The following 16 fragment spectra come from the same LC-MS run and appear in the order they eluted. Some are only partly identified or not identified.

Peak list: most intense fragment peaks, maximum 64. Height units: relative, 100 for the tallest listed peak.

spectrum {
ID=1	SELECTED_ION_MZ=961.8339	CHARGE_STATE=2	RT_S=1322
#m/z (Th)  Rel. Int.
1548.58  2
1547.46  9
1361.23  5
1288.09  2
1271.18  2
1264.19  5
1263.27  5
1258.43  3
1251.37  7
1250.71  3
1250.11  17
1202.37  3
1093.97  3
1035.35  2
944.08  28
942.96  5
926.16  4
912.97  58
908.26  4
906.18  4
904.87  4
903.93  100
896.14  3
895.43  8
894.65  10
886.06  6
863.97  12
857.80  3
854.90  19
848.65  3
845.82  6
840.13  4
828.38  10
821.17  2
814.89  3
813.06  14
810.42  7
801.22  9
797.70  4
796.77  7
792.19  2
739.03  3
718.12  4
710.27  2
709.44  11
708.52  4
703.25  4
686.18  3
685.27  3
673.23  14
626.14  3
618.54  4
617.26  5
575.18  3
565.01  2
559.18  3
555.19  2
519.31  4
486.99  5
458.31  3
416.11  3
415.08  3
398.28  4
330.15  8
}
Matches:
#1 AHS[Phospho]PAEGASS[Phospho]ESSS[Phospho]PGPK, probability 0.55
#2 AHS[Phospho]PAEGASSES[Phospho]SS[Phospho]PGPK, probability 0.15
#3 AHS[Phospho]PAEGASSESS[Phospho]S[Phospho]PGPK, probability 0.05
#4 AHS[Phospho]PAEGAS[Phospho]SESSS[Phospho]PGPK, probability 0.05
The site of the modification is ambiguous.
Precursor neutral mass: 1921.653 Da
Annotated peaks under the best match: [(398.28, "y4"), (565.01, "y5"), (575.18, "b6-H3PO4"), (673.23, "b6"), (703.25, "b8-H3PO4"), (801.22, "b8"), (857.80, "y16++"), (912.97, "p-H3PO4++"), (1035.35, "y9"), (1250.11, "y12"), (1271.18, "b12"), (1547.46, "y15"), (1548.58, "y15 13C")]

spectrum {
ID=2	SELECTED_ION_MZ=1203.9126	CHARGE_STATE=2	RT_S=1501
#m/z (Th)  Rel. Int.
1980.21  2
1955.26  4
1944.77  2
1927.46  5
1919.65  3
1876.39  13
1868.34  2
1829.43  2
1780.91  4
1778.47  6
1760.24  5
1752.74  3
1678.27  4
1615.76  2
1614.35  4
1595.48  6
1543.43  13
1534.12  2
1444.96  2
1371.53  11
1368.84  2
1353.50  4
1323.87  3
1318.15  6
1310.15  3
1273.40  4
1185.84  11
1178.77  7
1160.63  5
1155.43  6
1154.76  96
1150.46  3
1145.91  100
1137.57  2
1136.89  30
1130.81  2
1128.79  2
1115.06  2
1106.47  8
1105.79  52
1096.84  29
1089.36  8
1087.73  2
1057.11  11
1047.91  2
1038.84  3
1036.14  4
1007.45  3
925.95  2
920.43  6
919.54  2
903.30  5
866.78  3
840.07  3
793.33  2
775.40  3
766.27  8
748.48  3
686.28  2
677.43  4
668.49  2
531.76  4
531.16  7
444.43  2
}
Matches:
#1 RQS[Phospho]S[Phospho]SSAGDS[Phospho]DGEQEDSPATR, probability 0.20
#2 RQS[Phospho]SS[Phospho]SAGDS[Phospho]DGEQEDSPATR, probability 0.15
#3 RQSS[Phospho]S[Phospho]SAGDS[Phospho]DGEQEDSPATR, probability 0.15
#4 RQS[Phospho]SSS[Phospho]AGDS[Phospho]DGEQEDSPATR, probability 0.15
The site of the modification is ambiguous.
Precursor neutral mass: 2405.811 Da
Annotated peaks under the best match: [(531.16, "y5"), (766.27, "b7-H3PO4"), (775.40, "y7"), (903.30, "y8"), (1036.14, "b9"), (1089.36, "y10"), (1154.76, "p-H3PO4++"), (1273.40, "y12-H3PO4"), (1318.15, "b11"), (1353.50, "y12-H2O"), (1371.53, "y12"), (1543.43, "y14"), (1614.35, "b14-H2O"), (1778.47, "b16-H3PO4"), (1876.39, "b16")]

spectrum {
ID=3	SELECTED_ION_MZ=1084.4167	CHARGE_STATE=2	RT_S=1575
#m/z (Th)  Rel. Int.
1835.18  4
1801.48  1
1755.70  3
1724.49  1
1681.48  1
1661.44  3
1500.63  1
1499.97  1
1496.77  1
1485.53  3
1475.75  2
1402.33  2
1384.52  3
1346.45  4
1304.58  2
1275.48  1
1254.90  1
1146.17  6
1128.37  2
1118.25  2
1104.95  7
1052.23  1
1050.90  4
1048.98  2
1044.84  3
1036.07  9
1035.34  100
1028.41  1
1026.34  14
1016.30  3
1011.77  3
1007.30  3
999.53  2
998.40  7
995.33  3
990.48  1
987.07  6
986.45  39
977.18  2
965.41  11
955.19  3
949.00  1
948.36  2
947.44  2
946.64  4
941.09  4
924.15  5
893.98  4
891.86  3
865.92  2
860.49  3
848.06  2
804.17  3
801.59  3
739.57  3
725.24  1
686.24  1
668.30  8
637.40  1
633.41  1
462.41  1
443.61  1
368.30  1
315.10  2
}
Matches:
#1 TAS[Phospho]EGS[Phospho]EAET[Phospho]PEAPKQPAK, probability 0.90
Formula: C80H133N22O42P3
Backbone bonds with an ion: 6 of 18
Precursor neutral mass: 2166.819 Da
Annotated peaks: [(315.10, "y3"), (668.30, "y6"), (804.17, "b7-H2O"), (924.15, "b9-H3PO4"), (965.41, "y9"), (998.40, "y17++"), (1035.34, "p-H3PO4++"), (1104.95, "b10-H3PO4"), (1346.45, "y12"), (1402.33, "b13-H3PO4"), (1475.75, "y13"), (1755.70, "b16-H3PO4")]

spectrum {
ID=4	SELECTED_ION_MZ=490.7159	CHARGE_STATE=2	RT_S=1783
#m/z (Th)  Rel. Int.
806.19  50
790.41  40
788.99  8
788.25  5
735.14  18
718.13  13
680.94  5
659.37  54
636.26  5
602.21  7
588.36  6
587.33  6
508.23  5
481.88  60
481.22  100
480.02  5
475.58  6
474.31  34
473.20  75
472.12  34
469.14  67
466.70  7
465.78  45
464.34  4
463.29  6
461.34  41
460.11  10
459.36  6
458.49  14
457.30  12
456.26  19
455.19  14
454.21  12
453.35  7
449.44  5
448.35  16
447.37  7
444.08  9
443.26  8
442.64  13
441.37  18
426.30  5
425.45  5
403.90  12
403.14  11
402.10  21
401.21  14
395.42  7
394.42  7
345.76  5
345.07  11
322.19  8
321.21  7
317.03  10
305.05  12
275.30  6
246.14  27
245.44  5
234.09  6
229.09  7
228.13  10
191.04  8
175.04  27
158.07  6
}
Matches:
#1 [Carbamyl]-M[Oxidation]MGEQVAR, probability 0.80
#2 [Carbamyl]-MM[Oxidation]GEQVAR, probability 0.10
The site of the modification is ambiguous.
Precursor neutral mass: 979.417 Da
Annotated peaks under the best match: [(158.07, "y1-NH3"), (175.04, "y1"), (191.04, "b1"), (228.13, "y2-H2O"), (246.14, "y2"), (322.19, "b2"), (345.07, "y3"), (456.26, "y4-NH3"), (473.20, "y4"), (481.22, "p-H2O++"), (508.23, "b4"), (602.21, "y5"), (636.26, "b5"), (659.37, "y6"), (718.13, "b6-NH3"), (735.14, "b6"), (788.25, "b7-H2O"), (790.41, "y7"), (806.19, "b7")]

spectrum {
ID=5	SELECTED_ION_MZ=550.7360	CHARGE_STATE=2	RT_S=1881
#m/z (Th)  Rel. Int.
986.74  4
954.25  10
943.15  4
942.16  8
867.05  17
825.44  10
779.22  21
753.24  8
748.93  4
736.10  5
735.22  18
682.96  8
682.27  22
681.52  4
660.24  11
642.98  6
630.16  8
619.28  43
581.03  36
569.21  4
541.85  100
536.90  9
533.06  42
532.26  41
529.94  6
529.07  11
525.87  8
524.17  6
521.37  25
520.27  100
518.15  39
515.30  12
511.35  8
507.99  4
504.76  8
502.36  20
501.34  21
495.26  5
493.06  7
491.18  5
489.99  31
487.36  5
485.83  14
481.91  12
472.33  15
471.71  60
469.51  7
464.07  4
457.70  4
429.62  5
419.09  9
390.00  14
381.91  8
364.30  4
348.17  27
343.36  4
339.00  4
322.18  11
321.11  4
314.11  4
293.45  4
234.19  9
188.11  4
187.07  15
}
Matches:
#1 [Carbamyl]-DYC[Carbamidomethyl]VTANSK, probability 0.85
Formula: C44H69N13O18S
Backbone bonds with an ion: 8 of 8
Precursor neutral mass: 1099.457 Da
Annotated peaks: [(234.19, "y2"), (322.18, "b2"), (348.17, "y3"), (390.00, "y7++"), (419.09, "y4"), (464.07, "b3-H2O"), (471.71, "y8++"), (481.91, "b3"), (520.27, "y5"), (521.37, "y5 13C"), (541.85, "p-H2O++"), (581.03, "b4"), (619.28, "y6"), (682.27, "b5"), (735.22, "b6-H2O"), (736.10, "b6-H2O 13C"), (753.24, "b6"), (779.22, "y7"), (867.05, "b7"), (954.25, "b8")]

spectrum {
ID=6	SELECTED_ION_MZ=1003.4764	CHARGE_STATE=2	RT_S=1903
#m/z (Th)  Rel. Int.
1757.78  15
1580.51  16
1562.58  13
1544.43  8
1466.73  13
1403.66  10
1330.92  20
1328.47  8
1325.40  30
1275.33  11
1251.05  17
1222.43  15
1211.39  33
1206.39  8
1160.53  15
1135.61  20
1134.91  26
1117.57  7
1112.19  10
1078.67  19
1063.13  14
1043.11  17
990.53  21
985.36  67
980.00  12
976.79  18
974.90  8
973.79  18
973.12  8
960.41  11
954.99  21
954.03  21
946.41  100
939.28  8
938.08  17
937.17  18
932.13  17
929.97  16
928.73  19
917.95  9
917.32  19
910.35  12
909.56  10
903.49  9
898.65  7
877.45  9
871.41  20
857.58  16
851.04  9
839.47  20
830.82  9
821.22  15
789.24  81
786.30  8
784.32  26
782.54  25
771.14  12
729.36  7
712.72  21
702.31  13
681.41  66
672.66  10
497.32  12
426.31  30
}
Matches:
#1 [Carbamyl]-AGGGAGGGGGAASGPAAGTPSAPGPR, probability 0.40
Precursor neutral mass: 2004.938 Da
Annotated peaks: [(426.31, "y4"), (497.32, "y5"), (681.41, "y7"), (782.54, "y8"), (784.32, "b12"), (839.47, "y9"), (871.41, "b13"), (910.35, "b14-H2O or y10"), (917.95, "y24++"), (946.41, "y25++"), (1078.67, "y12"), (1117.57, "y13-H2O"), (1135.61, "y13"), (1206.39, "b18-H2O")]

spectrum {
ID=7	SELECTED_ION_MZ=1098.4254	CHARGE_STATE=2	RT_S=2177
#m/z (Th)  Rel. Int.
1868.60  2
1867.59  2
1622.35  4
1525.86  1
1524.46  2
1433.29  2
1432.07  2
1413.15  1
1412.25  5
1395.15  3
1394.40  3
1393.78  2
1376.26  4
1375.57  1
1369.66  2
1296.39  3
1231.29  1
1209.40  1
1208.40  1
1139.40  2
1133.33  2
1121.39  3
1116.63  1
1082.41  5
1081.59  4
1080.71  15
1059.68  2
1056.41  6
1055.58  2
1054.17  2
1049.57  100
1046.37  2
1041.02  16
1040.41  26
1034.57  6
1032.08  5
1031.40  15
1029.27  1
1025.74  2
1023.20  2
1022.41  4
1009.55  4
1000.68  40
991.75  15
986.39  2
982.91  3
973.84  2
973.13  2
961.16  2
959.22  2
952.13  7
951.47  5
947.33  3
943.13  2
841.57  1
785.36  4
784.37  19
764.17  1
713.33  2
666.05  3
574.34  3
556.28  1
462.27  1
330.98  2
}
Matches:
#1 SRSS[Phospho]S[Phospho]VGS[Phospho]SSSYPISSAGPR, probability 0.25
#2 SRS[Phospho]S[Phospho]SVGS[Phospho]SSSYPISSAGPR, probability 0.20
#3 SRS[Phospho]SS[Phospho]VGS[Phospho]SSSYPISSAGPR, probability 0.15
#4 S[Phospho]RSS[Phospho]SVGS[Phospho]SSSYPISSAGPR, probability 0.10
The site of the modification is ambiguous.
Precursor neutral mass: 2194.836 Da
Annotated peaks under the best match: [(574.34, "y6"), (666.05, "b6-H3PO4"), (784.37, "y8"), (785.36, "y8 13C"), (947.33, "y9"), (1034.57, "y10"), (1049.57, "p-H3PO4++"), (1121.39, "y11"), (1394.40, "b12-H2O"), (1395.15, "b12-NH3"), (1412.25, "b12"), (1413.15, "b12 13C"), (1524.46, "b14-H3PO4"), (1622.35, "b14")]

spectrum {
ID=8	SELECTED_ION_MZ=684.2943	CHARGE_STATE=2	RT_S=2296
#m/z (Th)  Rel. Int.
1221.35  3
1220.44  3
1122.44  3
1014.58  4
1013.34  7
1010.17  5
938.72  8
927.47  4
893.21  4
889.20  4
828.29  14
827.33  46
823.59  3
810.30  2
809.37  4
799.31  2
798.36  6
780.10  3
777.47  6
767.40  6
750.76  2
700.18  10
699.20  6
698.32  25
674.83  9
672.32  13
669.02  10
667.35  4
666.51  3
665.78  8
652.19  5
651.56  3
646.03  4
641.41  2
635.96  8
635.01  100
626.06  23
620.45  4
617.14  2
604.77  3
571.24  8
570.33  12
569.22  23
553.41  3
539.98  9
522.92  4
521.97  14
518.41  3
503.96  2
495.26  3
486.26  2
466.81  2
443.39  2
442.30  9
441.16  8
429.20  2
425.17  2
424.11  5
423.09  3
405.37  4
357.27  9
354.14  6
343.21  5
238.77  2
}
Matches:
#1 S[Phospho]ADSVEEPDPLK via the M+1 peak, probability 0.95
Formula: C54H88N13O26P
Backbone bonds with an ion: 7 of 11
Precursor neutral mass: 1366.574 Da (M+1 peak)
Annotated peaks: [(343.21, "b4-H3PO4"), (354.14, "b3"), (357.27, "y3"), (423.09, "b4-H2O"), (441.16, "b4"), (442.30, "b5-H3PO4"), (443.39, "b5-H3PO4 13C"), (521.97, "b5-H2O"), (522.92, "b5-H2O 13C"), (539.98, "b5"), (569.22, "y5"), (570.33, "y5 13C"), (635.01, "p-H3PO4++"), (669.02, "b6"), (674.83, "p-H2O++"), (698.32, "y6"), (699.20, "y6 13C"), (700.18, "b7-H3PO4"), (780.10, "b7-H2O"), (798.36, "b7"), (799.31, "b7 13C"), (809.37, "y7-H2O"), (827.33, "y7"), (828.29, "y7 13C"), (1010.17, "b9"), (1013.34, "y9"), (1122.44, "b11-H3PO4"), (1220.44, "b11")]

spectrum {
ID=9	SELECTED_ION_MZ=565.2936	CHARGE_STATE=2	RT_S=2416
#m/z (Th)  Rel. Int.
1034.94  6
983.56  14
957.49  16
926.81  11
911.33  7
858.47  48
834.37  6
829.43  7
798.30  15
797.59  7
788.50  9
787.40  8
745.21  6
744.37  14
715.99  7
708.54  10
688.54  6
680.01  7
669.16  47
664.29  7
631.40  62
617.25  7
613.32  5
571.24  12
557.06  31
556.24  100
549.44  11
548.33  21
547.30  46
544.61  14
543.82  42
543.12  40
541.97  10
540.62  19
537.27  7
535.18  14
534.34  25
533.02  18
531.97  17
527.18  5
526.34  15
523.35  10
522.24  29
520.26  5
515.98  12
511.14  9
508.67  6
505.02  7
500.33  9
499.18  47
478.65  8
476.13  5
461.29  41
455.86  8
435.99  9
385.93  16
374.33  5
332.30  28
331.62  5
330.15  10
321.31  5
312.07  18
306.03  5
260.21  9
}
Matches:
#1 [Carbamyl]-EVNLAVENAK, probability 0.90
Formula: C47H80N14O18
Backbone bonds with an ion: 7 of 9
Precursor neutral mass: 1128.573 Da
Annotated peaks: [(332.30, "y3"), (385.93, "b3"), (461.29, "y4"), (499.18, "b4"), (500.33, "b4 13C"), (556.24, "p-H2O++"), (613.32, "y6-H2O"), (631.40, "y6"), (669.16, "b6"), (744.37, "y7"), (745.21, "y7 13C"), (798.30, "b7"), (858.47, "y8"), (957.49, "y9"), (983.56, "b9")]

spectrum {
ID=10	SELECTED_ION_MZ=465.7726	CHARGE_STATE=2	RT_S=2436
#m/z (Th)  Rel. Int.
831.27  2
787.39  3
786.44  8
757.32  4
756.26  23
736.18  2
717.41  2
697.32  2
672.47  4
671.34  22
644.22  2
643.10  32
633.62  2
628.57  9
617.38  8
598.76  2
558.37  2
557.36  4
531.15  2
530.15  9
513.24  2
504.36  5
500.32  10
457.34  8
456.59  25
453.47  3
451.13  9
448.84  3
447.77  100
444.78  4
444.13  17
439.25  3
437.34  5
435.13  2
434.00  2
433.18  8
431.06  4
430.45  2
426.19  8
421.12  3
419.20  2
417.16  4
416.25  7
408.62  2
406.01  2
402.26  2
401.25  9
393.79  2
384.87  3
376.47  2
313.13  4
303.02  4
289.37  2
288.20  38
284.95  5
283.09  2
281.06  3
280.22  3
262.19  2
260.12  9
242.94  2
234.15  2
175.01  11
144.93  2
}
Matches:
#1 [Carbamyl]-TSAQVLIR, probability 0.90
Formula: C39H71N13O13
Backbone bonds with an ion: 6 of 7
Precursor neutral mass: 929.531 Da
Annotated peaks: [(175.01, "y1"), (284.95, "b3-H2O"), (288.20, "y2"), (303.02, "b3"), (401.25, "y3"), (402.26, "y3 13C"), (431.06, "b4"), (456.59, "p-H2O++"), (500.32, "y4"), (513.24, "b5-NH3"), (530.15, "b5"), (531.15, "b5 13C"), (628.57, "y5"), (643.10, "b6"), (644.22, "b6 13C"), (756.26, "b7"), (757.32, "b7 13C"), (786.44, "y7"), (787.39, "y7 13C")]

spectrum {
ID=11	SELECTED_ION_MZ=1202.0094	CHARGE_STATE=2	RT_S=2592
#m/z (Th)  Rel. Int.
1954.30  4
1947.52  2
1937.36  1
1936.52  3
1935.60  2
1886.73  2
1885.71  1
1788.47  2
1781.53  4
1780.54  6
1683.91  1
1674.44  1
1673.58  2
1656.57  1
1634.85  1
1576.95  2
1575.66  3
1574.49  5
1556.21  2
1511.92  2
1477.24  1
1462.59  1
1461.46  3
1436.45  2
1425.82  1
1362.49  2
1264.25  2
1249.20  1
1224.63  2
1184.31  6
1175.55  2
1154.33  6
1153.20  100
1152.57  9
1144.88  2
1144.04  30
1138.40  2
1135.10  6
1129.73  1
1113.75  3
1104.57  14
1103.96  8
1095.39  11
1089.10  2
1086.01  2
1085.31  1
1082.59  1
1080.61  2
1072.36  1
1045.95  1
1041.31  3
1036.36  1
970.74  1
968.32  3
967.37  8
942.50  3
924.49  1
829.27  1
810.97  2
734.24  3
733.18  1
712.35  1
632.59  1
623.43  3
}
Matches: unknown
Precursor neutral mass: 2402.004 Da

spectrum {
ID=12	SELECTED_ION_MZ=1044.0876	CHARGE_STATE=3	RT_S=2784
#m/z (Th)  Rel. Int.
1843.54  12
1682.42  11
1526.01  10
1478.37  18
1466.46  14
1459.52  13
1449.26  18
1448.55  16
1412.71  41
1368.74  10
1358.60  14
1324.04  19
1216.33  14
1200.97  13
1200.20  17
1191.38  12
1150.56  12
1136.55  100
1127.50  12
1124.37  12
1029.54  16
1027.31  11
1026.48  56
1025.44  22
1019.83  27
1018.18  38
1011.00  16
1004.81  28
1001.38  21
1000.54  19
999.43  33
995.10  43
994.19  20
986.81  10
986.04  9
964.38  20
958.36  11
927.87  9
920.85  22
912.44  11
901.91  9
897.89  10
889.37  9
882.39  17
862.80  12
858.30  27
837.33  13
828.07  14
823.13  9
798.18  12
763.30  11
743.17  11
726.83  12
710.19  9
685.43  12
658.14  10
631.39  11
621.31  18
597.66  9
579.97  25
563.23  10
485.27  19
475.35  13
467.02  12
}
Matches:
#1 VVTSDDIQC[Carbamidomethyl]PSSS[Phospho]PESSDEFSETQMMR via the M+1 peak, probability 0.65
#2 VVTSDDIQC[Carbamidomethyl]PSSSPES[Phospho]SDEFSETQMMR via the M+1 peak, probability 0.05
#3 VVTSDDIQC[Carbamidomethyl]PSS[Phospho]SPESSDEFSETQMMR via the M+1 peak, probability 0.05
#4 VVTSDDIQC[Carbamidomethyl]PSSSPESS[Phospho]DEFSETQMMR via the M+1 peak, probability 0.05
The site of the modification is ambiguous.
Precursor neutral mass: 3129.241 Da (M+1 peak)
Annotated peaks under the best match: [(579.97, "y9++"), (837.33, "y14++"), (858.30, "b8"), (882.39, "y7"), (920.85, "y15++"), (964.38, "y16++"), (986.81, "b18++"), (1001.38, "b9-NH3"), (1018.18, "b9"), (1029.54, "y8"), (1124.37, "b20++"), (1127.50, "y19-H2O++"), (1136.55, "y19++"), (1358.60, "b13-H3PO4"), (1412.71, "b25++"), (1466.46, "y25++ or y26-H3PO4++"), (1478.37, "b26++"), (1682.42, "b15")]

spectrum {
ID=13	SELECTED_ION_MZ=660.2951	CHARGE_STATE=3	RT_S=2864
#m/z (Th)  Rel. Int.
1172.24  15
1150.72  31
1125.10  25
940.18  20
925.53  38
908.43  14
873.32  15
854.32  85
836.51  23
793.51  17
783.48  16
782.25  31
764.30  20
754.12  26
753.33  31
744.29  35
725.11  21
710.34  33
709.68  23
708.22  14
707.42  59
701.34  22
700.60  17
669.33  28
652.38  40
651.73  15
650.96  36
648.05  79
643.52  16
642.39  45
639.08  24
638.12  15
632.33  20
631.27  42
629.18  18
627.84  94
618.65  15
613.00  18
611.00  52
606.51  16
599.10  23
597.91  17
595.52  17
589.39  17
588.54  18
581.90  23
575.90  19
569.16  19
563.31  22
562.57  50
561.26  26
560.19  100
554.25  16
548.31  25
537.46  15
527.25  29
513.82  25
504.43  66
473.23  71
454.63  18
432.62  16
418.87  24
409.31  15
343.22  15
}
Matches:
#1 S[Phospho]QSQASLTGLAFM[Oxidation]SPSNR via the M+1 peak, probability 0.45
#2 SQS[Phospho]QASLTGLAFM[Oxidation]SPSNR via the M+1 peak, probability 0.45
The site of the modification is ambiguous.
Precursor neutral mass: 1977.863 Da (M+1 peak)
Annotated peaks under the best match: [(473.23, "y4"), (513.82, "b11-H3PO4++"), (527.25, "b10++"), (548.31, "y10++"), (560.19, "y5"), (561.26, "y5 13C"), (562.57, "b11++"), (599.10, "y11++"), (669.33, "b6"), (707.42, "y6"), (709.68, "b13++"), (744.29, "b14-H2O++"), (753.33, "b14++"), (764.30, "b7-H2O"), (782.25, "b7"), (836.51, "b16-H2O++ or y7-H2O"), (854.32, "y7"), (908.43, "y8-NH3"), (925.53, "y8"), (940.18, "b9")]

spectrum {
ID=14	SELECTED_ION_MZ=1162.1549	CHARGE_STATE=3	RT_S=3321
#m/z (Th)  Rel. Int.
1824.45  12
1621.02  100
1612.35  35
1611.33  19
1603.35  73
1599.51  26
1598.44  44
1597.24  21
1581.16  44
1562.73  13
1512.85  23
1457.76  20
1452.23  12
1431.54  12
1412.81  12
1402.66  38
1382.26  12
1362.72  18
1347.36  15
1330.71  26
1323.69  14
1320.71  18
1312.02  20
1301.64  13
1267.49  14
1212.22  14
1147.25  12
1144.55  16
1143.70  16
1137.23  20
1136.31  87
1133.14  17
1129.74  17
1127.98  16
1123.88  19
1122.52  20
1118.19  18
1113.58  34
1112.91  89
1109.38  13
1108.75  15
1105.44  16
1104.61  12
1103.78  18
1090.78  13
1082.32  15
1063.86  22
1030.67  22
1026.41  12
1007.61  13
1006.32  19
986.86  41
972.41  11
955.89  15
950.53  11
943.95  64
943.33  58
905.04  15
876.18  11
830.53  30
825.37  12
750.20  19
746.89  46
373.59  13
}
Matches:
#1 SEGFELYNNSAQN[Deamidated]GSPES[Phospho]PQMPWTEYSEPK, probability 0.65
#2 SEGFELYNNSAQNGSPES[Phospho]PQMPWTEYSEPK via the M+1 peak, probability 0.15
The extra dalton could be deamidation or an isotope peak.
Precursor neutral mass: 3483.443 Da
Annotated peaks under the best match: [(746.89, "y12++"), (830.53, "y13++"), (943.33, "y15++"), (986.86, "y16++"), (1006.32, "y17-H2O++"), (1026.41, "a9"), (1063.86, "y18-H2O++"), (1109.38, "b20++"), (1127.98, "y19-H2O++"), (1129.74, "p-H3PO4+++"), (1136.31, "y9"), (1137.23, "y9 13C"), (1212.22, "b11"), (1267.49, "y10"), (1362.72, "y24-H3PO4++"), (1402.66, "y24-H2O++"), (1431.54, "b25++"), (1597.24, "y27-H2O++"), (1612.35, "b28-H2O++"), (1621.02, "b28++")]

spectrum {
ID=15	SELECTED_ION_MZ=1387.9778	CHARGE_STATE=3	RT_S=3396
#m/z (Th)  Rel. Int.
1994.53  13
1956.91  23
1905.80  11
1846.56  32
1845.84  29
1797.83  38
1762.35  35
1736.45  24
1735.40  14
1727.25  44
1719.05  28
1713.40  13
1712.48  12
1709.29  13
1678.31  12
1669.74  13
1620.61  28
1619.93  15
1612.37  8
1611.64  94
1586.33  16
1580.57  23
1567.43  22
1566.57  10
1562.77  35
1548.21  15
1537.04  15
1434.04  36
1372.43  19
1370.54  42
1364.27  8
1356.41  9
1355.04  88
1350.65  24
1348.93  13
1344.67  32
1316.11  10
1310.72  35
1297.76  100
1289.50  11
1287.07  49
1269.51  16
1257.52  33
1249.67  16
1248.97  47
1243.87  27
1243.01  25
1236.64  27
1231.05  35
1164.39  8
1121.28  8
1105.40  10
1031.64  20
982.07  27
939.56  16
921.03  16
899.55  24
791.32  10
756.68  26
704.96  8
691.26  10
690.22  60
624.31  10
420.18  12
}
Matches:
#1 TEAPAPASTIPQ[Deamidated]ESWPGPTT[Phospho]PSPTS[Phospho]RPPWAVDPAFAER via the M+1 peak, probability 0.35
#2 TEAPAPASTIPQESWPGPTT[Phospho]PS[Phospho]PTSRPPWAVDPAFAER via the M+2 peak, probability 0.25
Precursor neutral mass: 4160.912 Da (M+1 peak)
Annotated peaks under the best match: [(690.22, "y6"), (691.26, "y6 13C"), (756.68, "y13++"), (939.56, "b10"), (982.07, "y18-H3PO4++"), (1248.97, "y22++"), (1297.76, "y23++"), (1355.04, "p-H3PO4+++"), (1434.04, "y25++"), (1562.77, "y28-H3PO4++ or y27++"), (1580.57, "b30-H3PO4++ or y14-H3PO4"), (1611.64, "y28++"), (1669.74, "y30-H3PO4++ or b31-H2O++"), (1719.05, "y30++"), (1727.25, "b32-H2O++"), (1736.45, "b32++"), (1762.35, "y31++"), (1797.83, "y32++"), (1846.56, "y33++"), (1956.91, "y36-H2O++")]

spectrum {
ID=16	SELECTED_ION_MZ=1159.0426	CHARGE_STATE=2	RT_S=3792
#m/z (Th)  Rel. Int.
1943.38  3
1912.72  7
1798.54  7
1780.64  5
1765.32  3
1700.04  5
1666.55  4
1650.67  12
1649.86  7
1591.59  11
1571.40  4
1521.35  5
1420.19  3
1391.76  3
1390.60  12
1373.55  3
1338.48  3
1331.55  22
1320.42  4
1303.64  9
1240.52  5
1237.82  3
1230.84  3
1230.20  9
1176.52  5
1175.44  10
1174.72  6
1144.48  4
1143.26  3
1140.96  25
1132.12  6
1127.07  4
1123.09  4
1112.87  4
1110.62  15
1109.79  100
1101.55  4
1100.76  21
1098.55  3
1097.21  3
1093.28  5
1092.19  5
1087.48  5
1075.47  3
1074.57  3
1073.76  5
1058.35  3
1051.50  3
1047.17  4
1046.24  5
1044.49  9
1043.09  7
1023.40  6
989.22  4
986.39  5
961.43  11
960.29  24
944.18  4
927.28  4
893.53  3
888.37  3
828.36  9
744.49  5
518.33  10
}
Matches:
#1 AAQS[Phospho]LDEMSQ[Deamidated]TITDLLNEQK via the M+1 peak, probability 0.55
#2 AAQS[Phospho]LDEMSQTITDLLN[Deamidated]EQK via the M+1 peak, probability 0.30
Precursor neutral mass: 2316.071 Da (M+1 peak)
Annotated peaks under the best match: [(518.33, "y4"), (744.49, "y6"), (828.36, "b8-H3PO4"), (960.29, "y8"), (961.43, "y8 13C"), (1023.40, "y17++"), (1044.49, "b10-H3PO4"), (1087.48, "y18++"), (1109.79, "p-H3PO4++"), (1123.09, "y19++"), (1174.72, "y10"), (1303.64, "y11"), (1338.48, "b12-H2O"), (1373.55, "y12-NH3"), (1390.60, "y12"), (1391.76, "y12 13C"), (1650.67, "y14"), (1780.64, "b16-H2O"), (1798.54, "b16"), (1912.72, "b17")]

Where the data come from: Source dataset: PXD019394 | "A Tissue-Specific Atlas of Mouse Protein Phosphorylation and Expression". The sample material stems from Mus musculus. Part of a tissue atlas of mouse protein expression and phosphorylation across nine tissues. These runs hold brain protein expression profiled by GeLC-MS, with 12 gel slices, and testis phosphoproteome profiled by SCX fractionation and IMAC enrichment, with 12 fractions each injected twice. Conditions of this sample: run type: fraction series; material: testis; extract: phosphopeptides, SCX-IMAC enrichment; fraction: 3. Proteolytic enzyme: trypsin. Peptides were fragmented with CID and the spectra were recorded on LTQ Orbitrap. Fragment masses are of low resolution, good to about 0.5 m/z.